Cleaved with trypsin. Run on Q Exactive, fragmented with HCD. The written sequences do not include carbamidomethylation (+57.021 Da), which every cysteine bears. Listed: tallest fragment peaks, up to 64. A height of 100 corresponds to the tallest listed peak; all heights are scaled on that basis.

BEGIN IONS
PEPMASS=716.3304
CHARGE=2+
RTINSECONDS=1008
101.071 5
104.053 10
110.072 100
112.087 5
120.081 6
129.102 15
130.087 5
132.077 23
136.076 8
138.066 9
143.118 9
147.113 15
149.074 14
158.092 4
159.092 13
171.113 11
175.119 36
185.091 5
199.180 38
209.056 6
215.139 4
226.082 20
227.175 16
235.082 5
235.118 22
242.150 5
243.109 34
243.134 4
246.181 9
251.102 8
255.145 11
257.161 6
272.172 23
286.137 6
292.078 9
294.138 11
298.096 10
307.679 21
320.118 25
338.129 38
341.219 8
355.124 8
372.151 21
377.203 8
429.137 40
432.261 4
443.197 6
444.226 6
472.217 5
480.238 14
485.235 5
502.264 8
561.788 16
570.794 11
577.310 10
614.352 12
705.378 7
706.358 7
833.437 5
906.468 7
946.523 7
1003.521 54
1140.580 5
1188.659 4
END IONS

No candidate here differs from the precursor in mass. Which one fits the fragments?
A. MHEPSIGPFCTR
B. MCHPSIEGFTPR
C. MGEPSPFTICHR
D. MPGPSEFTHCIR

Option B.

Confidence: 0.99
Ion assignments:
  110.07 H immonium
  1003.52 y_9
  429.14 b_3
  175.12 y_1
  272.17 y_2
  561.79 y_10-H2O++
  570.79 y_10++
  255.15 y_2-NH3
  577.31 y_5
  104.05 M immonium
  292.08 b_2
  502.26 y_9++
  706.36 y_6
  906.47 y_8
  120.08 F immonium
  112.09 R-NH3 immonium
  1140.58 y_10
  158.09 y_1-NH3